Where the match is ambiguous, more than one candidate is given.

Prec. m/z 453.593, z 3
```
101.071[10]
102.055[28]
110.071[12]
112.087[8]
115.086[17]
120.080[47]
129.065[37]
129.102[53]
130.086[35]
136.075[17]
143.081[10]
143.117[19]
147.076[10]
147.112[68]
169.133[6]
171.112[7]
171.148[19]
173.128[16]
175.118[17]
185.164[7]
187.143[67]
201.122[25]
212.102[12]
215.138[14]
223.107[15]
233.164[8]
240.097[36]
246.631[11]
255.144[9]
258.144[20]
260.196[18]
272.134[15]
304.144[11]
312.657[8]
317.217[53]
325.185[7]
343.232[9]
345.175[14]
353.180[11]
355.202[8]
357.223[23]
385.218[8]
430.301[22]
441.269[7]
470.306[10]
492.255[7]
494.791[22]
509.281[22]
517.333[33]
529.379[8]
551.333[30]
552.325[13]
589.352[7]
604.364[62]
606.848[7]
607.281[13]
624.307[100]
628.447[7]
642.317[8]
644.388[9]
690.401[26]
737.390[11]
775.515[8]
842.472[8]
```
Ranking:
- EQLRDISSIGLK, near certain
PTMs: none; Formula: C58H103N17O20; Matched intensity: 61%; Backbone bonds with an ion: 9 of 11; From protein: Cullin-associated and neddylation-dissociated 1 (CAND1, A0A671W972); Protein positions: 112-123; Taxon: Sparus aurata; Measured neutral mass: 1357.757 Da
What each peak is: imm. Q (101.071) | a1 (102.055) | imm. R-17 (112.087) | y1-18 (129.102) | y1-17 (130.086) | int IG-28 (143.117) | y1 (147.112) | int IG (171.112) | int IS-28 (173.128) | int IS (201.122) | b2-18 (240.097) | b4-18^2+ (255.144) | int SIG (258.144) | y2 (260.196) | int RD (272.134) | b5-18^2+ (312.657) | y3 (317.217) | int SSIG (345.175) | b3-18 (353.180) | int LRD (385.218) | y4 (430.301) | y9^2+ (494.791) | b4-18 (509.281) | y5 (517.333) | y10^2+ (551.333) | y6 (604.364) | y11-17^2+ (606.848) | b5-18 (624.307) | b5 (642.317) | b6-18 (737.390)

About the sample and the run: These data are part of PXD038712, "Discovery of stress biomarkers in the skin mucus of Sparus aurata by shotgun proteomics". The sample was obtained from Sparus aurata. Sample details: material: skin mucus; treatment: hypoxia. Digestion of the proteins employed trypsin. Acquisition was done on Q Exactive.